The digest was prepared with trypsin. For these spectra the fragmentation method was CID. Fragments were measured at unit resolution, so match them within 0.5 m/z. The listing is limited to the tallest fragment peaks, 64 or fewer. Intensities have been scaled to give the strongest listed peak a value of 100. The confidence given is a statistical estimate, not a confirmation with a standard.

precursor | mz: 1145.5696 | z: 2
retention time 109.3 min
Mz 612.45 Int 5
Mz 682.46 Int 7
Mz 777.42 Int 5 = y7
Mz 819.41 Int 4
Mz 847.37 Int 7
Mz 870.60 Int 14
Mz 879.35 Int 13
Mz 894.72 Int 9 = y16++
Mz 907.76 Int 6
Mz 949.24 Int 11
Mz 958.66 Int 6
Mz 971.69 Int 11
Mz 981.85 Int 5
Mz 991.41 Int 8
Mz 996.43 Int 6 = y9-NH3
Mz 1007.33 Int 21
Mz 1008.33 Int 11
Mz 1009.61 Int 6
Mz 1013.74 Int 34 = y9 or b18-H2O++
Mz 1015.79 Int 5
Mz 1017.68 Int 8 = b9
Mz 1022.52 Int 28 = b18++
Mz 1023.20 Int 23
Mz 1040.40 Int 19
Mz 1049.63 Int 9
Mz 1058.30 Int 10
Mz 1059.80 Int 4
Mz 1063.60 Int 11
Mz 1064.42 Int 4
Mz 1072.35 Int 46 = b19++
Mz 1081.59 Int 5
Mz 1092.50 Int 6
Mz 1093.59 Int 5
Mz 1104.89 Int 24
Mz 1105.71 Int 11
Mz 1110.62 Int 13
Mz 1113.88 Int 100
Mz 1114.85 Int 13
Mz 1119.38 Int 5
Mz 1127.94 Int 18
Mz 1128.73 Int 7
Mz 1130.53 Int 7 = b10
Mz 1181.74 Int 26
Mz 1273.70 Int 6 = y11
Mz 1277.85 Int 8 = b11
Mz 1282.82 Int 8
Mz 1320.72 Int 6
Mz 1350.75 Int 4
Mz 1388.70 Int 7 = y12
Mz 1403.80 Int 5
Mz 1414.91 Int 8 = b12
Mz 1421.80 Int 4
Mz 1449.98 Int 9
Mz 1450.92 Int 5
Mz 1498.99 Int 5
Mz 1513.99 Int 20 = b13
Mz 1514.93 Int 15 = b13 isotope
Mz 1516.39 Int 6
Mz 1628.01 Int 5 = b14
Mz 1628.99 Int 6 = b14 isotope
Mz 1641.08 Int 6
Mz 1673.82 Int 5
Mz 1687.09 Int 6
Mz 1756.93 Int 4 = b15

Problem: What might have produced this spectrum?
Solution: LFEITGLKDLM(+15.99)HVNEGTEVE
Match confidence: 99%

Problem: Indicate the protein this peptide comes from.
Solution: Anti-sigma-B factor antagonist (rsbV, P66837), residues 89 to 108.

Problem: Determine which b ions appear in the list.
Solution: b9, b10, b11, b12, b13, b14, b15, b18 and b19.

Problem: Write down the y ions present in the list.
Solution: y7, y11, y12 and y16.

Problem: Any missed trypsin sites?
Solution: Yes, 1; the enzyme did not cut after K8.